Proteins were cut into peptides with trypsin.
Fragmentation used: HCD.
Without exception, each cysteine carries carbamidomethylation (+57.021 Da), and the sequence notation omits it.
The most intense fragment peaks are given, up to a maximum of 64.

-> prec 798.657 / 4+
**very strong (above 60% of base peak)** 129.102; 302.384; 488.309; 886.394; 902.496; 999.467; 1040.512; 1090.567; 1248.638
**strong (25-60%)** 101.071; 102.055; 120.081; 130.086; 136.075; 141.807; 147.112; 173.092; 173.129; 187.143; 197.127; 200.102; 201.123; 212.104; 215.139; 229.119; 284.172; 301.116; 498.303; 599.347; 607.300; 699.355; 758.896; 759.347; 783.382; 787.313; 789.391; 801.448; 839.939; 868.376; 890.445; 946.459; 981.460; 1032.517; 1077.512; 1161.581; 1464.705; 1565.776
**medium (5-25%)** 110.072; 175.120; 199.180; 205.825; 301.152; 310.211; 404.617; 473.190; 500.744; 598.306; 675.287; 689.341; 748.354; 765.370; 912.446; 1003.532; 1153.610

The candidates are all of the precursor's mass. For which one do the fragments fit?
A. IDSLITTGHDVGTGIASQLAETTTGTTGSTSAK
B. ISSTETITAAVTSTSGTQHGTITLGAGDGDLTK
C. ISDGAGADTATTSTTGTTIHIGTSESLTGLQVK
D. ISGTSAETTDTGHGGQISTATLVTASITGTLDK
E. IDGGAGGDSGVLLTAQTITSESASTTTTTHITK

Selected: E, IDGGAGGDSGVLLTAQTITSESASTTTTTHITK. For the b and y ions, the match counts are 4 for A, 3 for B, 2 for C, 2 for D and 21 for E.

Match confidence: 99%
Peaks accounted for:
y1: 147.112
y4: 498.303
y5: 599.347
y7: 801.448
y8: 902.496
y9: 1003.532
y10: 1090.567
y11: 1161.581
y12: 1248.638
y13 2+: 689.341
y14: 1464.705
y15: 1565.776
y15 2+: 783.382
y16 2+: 839.939
y17 2+: 890.445
y20 2+: 1040.512
y22 2+: 1153.610
b2: 229.119
b10: 787.313
b11: 886.394
b12: 999.467
y1-H2O: 129.102
y1-NH3: 130.086
b11-H2O: 868.376
b12-H2O: 981.460
a2: 201.123
int TA: 173.092
int LT-CO: 187.143
int LT-H2O: 197.127
int AQ: 200.102
int LT: 215.139
int DGGA: 301.116
int TAQ: 301.152
immonium Q: 101.071
immonium E: 102.055
immonium H: 110.072